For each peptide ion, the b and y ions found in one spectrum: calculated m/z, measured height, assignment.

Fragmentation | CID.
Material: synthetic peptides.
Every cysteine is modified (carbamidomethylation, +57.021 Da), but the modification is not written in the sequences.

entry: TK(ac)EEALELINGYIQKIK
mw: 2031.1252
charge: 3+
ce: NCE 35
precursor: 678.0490
mz: [272.160, 388.292, 396.753, 401.203, 422.208, 478.750, 482.285, 516.350, 530.246, 535.292, 538.827, 592.314, 595.369, 601.283, 620.825, 629.434, 659.890, 714.367, 716.432, 751.951, 758.898, 792.498, 816.472, 822.928, 843.409, 849.519, 880.993, 886.975, 943.517, 956.494, 963.562, 966.046, 1069.578, 1076.646, 1183.620, 1189.730]
intensity: [8, 1, 2, 5, 2, 1, 3, 2, 2, 1, 2, 1, 5, 3, 3, 4, 19, 2, 6, 6, 2, 2, 18, 2, 6, 6, 100, 2, 1, 4, 11, 6, 2, 3, 1, 1]
ion: ["b2", "y3", "y6²⁺", "b3", "b7²⁺", "b8²⁺", "y8²⁺", "y4", "b4", "b9²⁺", "y9²⁺", "b10²⁺", "y10²⁺", "b5", "b11²⁺", "y5", "y11²⁺", "b6", "y12²⁺", "y13²⁺", "b13²⁺", "y6", "y14²⁺", "b14²⁺", "b7", "y7", "y15²⁺", "b15²⁺", "b16²⁺", "b8", "y8", "y16²⁺", "b9", "y9", "b10", "y10"]

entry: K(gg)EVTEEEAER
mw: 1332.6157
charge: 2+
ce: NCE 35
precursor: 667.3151
mz: [304.162, 372.188, 375.199, 471.256, 504.241, 572.304, 633.284, 701.346, 762.326, 830.389, 863.374, 959.432, 962.443, 1030.469, 1091.485, 1159.511]
intensity: [4, 24, 13, 54, 19, 10, 33, 9, 22, 7, 100, 10, 96, 6, 10, 7]
ion: ["y2", "b2", "y3", "b3", "y4", "b4", "y5", "b5", "y6", "b6", "y7", "b7", "y8", "b8", "y9", "b9"]

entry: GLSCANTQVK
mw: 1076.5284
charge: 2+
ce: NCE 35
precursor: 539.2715
mz: [171.113, 246.181, 258.145, 374.240, 410.703, 418.175, 454.219, 475.287, 489.213, 510.761, 589.330, 603.255, 660.367, 704.303, 820.398, 832.362, 907.430, 931.430]
intensity: [3, 7, 7, 4, 7, 4, 100, 10, 8, 2, 16, 3, 27, 1, 18, 4, 22, 14]
ion: ["b2", "y2", "b3", "y3", "y7²⁺", "b4", "y8²⁺", "y4", "b5", "y9²⁺", "y5", "b6", "y6", "b7", "y7", "b8", "y8", "b9"]

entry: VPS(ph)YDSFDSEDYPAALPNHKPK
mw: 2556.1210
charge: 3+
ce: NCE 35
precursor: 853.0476
mz: [244.166, 360.711, 364.127, 372.261, 417.253, 452.772, 488.290, 509.319, 527.190, 536.817, 618.348, 623.362, 642.217, 675.862, 720.415, 729.249, 740.383, 783.899, 833.499, 841.413, 904.536, 914.947, 958.463, 975.573, 991.344, 1015.976, 1072.626, 1078.376, 1093.441, 1097.508, 1157.489, 1181.007, 1206.015, 1207.419, 1235.690, 1322.446, 1485.509]
intensity: [6, 9, 6, 6, 9, 6, 9, 6, 9, 61, 85, 3, 33, 12, 97, 15, 21, 100, 48, 67, 21, 33, 91, 21, 27, 39, 55, 6, 6, 33, 12, 18, 6, 9, 6, 39, 15]
ion: ["y2", "y6²⁺", "b3", "y3", "y7²⁺", "y8²⁺", "y9²⁺", "y4", "b4", "y10²⁺", "y11²⁺", "y5", "b5", "y12²⁺", "y6", "b6", "y13²⁺", "y14²⁺", "y7", "y15²⁺", "y8", "y16²⁺", "y17²⁺", "y9", "b8", "y18²⁺", "y10", "b9", "b19²⁺", "y19²⁺", "b20²⁺", "y20²⁺", "b21²⁺", "b10", "y11", "b11", "b12"]

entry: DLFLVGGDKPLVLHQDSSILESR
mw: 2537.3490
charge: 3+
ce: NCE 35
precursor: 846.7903
mz: [262.151, 376.187, 391.194, 489.271, 504.278, 586.289, 588.339, 617.362, 627.858, 642.831, 645.361, 684.400, 702.382, 704.394, 748.907, 752.930, 791.426, 797.433, 817.409, 861.481, 874.473, 906.453, 917.989, 918.994, 945.504, 947.505, 961.505, 976.016, 1018.047, 1025.550, 1034.511, 1074.589, 1082.092, 1139.110, 1155.641, 1171.570, 1182.626, 1254.709, 1284.654, 1367.793, 1383.723, 1593.859]
intensity: [3, 16, 2, 10, 3, 12, 4, 2, 1, 2, 2, 8, 2, 3, 2, 8, 13, 12, 14, 22, 6, 12, 4, 5, 1, 16, 2, 100, 8, 28, 18, 3, 20, 13, 7, 9, 1, 3, 6, 5, 1, 2]
ion: ["y2", "b3", "y3", "b4", "y4", "y10²⁺", "b5", "y5", "b12²⁺", "y11²⁺", "b6", "b13²⁺", "b7", "y6", "y13²⁺", "b14²⁺", "y7", "y14²⁺", "b8", "y15²⁺", "b16²⁺", "y8", "b17²⁺", "y16²⁺", "b9", "y17²⁺", "b18²⁺", "y18²⁺", "b19²⁺", "y19²⁺", "y9", "b20²⁺", "y20²⁺", "b21²⁺", "b11", "y10", "b22²⁺", "b12", "y11", "b13", "y12", "y14"]

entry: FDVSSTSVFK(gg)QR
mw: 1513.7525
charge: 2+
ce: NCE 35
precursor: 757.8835
mz: [263.103, 303.178, 362.171, 439.746, 449.203, 490.270, 533.786, 536.235, 545.315, 577.302, 606.798, 626.836, 637.283, 670.828, 684.349, 692.384, 724.315, 791.452, 823.383, 878.484, 970.452, 979.532, 1066.564, 1153.596, 1212.589, 1252.664, 1340.648, 1367.691]
intensity: [6, 12, 5, 1, 7, 4, 4, 4, 40, 10, 2, 40, 3, 4, 11, 100, 11, 30, 8, 44, 5, 26, 23, 24, 8, 3, 6, 2]
ion: ["b2", "y2", "b3", "y6²⁺", "b4", "y7²⁺", "y8²⁺", "b5", "y3", "y9²⁺", "b10²⁺", "y10²⁺", "b6", "b11²⁺", "y11²⁺", "y4", "b7", "y5", "b8", "y6", "b9", "y7", "y8", "y9", "b10", "y10", "b11", "y11"]

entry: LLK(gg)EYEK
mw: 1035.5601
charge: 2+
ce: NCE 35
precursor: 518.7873
mz: [227.175, 276.155, 405.703, 439.219, 462.245, 469.313, 568.261, 598.356, 761.419, 810.399, 890.462, 923.483]
intensity: [16, 3, 20, 11, 36, 20, 23, 5, 5, 100, 13, 8]
ion: ["b2", "y2", "y5²⁺", "y3", "y6²⁺", "b3", "y4", "b4", "b5", "y5", "b6", "y6"]

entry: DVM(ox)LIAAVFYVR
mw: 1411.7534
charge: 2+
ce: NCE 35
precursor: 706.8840
mz: [274.187, 362.138, 437.251, 475.222, 584.319, 588.306, 599.836, 649.370, 659.343, 683.388, 730.380, 754.425, 825.462, 829.449, 938.546, 976.517, 1051.630, 1139.581, 1198.665, 1238.649]
intensity: [11, 15, 52, 29, 70, 58, 28, 2, 50, 41, 37, 61, 100, 61, 27, 44, 10, 17, 2, 14]
ion: ["y2", "b3", "y3", "b4", "y4", "b5", "y10²⁺", "y11²⁺", "b6", "y5", "b7", "y6", "y7", "b8", "y8", "b9", "y9", "b10", "y10", "b11"]

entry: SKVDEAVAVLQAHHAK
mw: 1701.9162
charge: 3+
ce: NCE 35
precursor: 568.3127
mz: [216.134, 218.150, 280.140, 282.156, 315.203, 346.185, 355.209, 400.711, 402.727, 430.230, 450.245, 452.262, 487.780, 492.268, 506.787, 537.314, 559.272, 563.305, 606.335, 630.309, 637.354, 674.865, 691.363, 694.868, 729.378, 743.394, 744.402, 778.913, 800.415, 804.448, 808.449, 899.483, 903.516, 974.553]
intensity: [7, 1, 1, 1, 4, 1, 6, 3, 4, 4, 3, 3, 4, 8, 2, 4, 36, 6, 2, 5, 8, 6, 9, 33, 11, 6, 100, 5, 6, 7, 6, 6, 2, 2]
ion: ["b2", "y2", "b5²⁺", "y5²⁺", "b3", "y6²⁺", "y3", "b8²⁺", "y7²⁺", "b4", "b9²⁺", "y8²⁺", "y9²⁺", "y4", "b10²⁺", "y10²⁺", "b5", "y5", "b12²⁺", "b6", "y12²⁺", "b13²⁺", "y6", "y13²⁺", "b7", "b14²⁺", "y14²⁺", "b15²⁺", "b8", "y7", "y15²⁺", "b9", "y8", "y9"]

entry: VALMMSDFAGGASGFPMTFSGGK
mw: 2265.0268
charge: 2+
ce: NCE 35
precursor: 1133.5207
mz: [348.188, 495.256, 546.278, 558.263, 596.304, 633.310, 650.803, 686.322, 727.344, 748.337, 759.856, 817.369, 824.397, 860.885, 895.405, 926.406, 966.442, 971.466, 991.926, 1023.464, 1028.487, 1048.468, 1080.485, 1083.986, 1115.519, 1151.522, 1186.556, 1238.554, 1243.578, 1295.576, 1300.599, 1371.636, 1442.644, 1518.705, 1539.697, 1633.732, 1670.738, 1720.764, 1771.785, 1851.804, 1918.854]
intensity: [3, 6, 2, 1, 8, 3, 2, 2, 4, 4, 2, 3, 100, 3, 7, 6, 20, 13, 7, 10, 41, 12, 11, 4, 98, 11, 15, 13, 19, 5, 49, 22, 53, 11, 2, 6, 7, 9, 3, 3, 6]
ion: ["y4", "y5", "b5", "y11²⁺", "y6", "b6", "y14²⁺", "y15²⁺", "y7", "b7", "y16²⁺", "y17²⁺", "y8", "y18²⁺", "b8", "y19²⁺", "b9", "y9", "y20²⁺", "b10", "y10", "y21²⁺", "b11", "y22²⁺", "y11", "b12", "y12", "b13", "y13", "b14", "y14", "y15", "b15", "y16", "b16", "y17", "b17", "y18", "b18", "y19", "b19"]